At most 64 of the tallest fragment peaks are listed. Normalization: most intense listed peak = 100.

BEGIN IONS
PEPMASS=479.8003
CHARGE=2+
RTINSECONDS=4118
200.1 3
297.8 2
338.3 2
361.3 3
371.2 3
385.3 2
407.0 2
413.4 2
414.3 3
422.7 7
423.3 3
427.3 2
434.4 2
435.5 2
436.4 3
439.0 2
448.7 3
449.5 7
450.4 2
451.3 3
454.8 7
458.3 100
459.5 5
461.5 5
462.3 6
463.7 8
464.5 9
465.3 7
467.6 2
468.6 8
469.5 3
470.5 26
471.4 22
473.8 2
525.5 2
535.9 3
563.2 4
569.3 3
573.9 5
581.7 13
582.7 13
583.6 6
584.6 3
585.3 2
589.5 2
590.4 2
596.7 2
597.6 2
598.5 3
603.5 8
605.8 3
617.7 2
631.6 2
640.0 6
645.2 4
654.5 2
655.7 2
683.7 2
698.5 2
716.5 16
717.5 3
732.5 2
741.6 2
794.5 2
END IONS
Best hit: [+43.0058]-AKLEITLK
ID confidence: 85%
Modified residues: carbamylation on the N-terminus
Theoretical neutral mass: 957.5859 Da
Bond coverage: 3 of 7
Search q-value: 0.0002
Protein: Large ribosomal subunit protein uL30 (rpmD, P19947)
Position in protein: 2-9
Neutral mass: 957.586 Da
Marked peaks: y3 (361.3), y5 (603.5), y6 (716.5), b5 (598.5), y5-H2O (585.3), prec-H2O(2+) (470.5), y6 isotope (717.5)

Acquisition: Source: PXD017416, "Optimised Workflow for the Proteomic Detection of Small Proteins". Sampled organism(s): Bacillus subtilis subsp. subtilis str. 168. The sample: strain: 168 trp+; material: cells; extract: Lys-C digest; method: LTQ Orbitrap Elite, CID. The technique used to fragment the peptides was CID. The fragment scans are low resolution (about ±0.5 m/z).